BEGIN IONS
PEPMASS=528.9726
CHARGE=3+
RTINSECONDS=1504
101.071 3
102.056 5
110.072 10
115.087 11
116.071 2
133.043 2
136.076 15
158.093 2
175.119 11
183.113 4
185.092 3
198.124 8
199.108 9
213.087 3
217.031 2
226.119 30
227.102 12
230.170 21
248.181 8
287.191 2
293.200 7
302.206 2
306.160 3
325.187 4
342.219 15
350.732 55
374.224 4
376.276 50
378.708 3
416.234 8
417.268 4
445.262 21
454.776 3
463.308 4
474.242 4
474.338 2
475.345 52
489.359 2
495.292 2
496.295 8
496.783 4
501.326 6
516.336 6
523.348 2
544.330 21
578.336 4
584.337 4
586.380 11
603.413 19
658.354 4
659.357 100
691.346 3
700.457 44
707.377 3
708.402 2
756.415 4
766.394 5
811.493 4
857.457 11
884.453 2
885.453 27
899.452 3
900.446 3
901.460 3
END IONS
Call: [TMT6plex]-GSAVDPEPQVK[TMT6plex]
Confidence in the match: 99%
Modified residues: a TMT 6/10/11-plex tag on the N-terminus and a TMT 6/10/11-plex tag on K11
Elemental formula: C64[13C]8H119N15[15N]2O22
Mass error: +2.2 ppm
Bonds covered: 10 of 10
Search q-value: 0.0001
Protein's organism: Rattus norvegicus
Observed mass: 1583.896 Da
Peak annotations: 376.276 is y1 | 475.345 is y2 | 302.206 is y3^2 | 700.457 is y4 | 350.732 is y4^2 | 287.191 is b1 | 374.224 is b2 | 445.262 is b3 | 544.330 is b4 | 659.357 is b5 | 756.415 is b6 | 885.453 is b7 | 586.380 is y3-NH3 | 342.219 is y4-NH3^2 | 811.493 is y5-H2O | 454.776 is y6-H2O^2 | 417.268 is a3 | 516.336 is a4 | 857.457 is a7 | 185.092 is int. DP-CO | 198.124 is int. PQ-CO | 199.108 is int. PE-CO | 213.087 is int. DP | 226.119 is int. PQ | 227.102 is int. PE | 325.187 is int. PQV | 101.071 is Q immonium | 102.056 is E immonium | 230.170 is whole tag

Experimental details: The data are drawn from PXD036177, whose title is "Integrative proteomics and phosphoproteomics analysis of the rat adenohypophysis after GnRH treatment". Taxonomy: Rattus norvegicus. Experimental condition: material: adenohypophysis; multiplexed conditions: negative control and GnRH (gonadorelin) treated. Enzyme used for proteolysis: trypsin. Fragmentation: HCD; instrument: Q Exactive HF.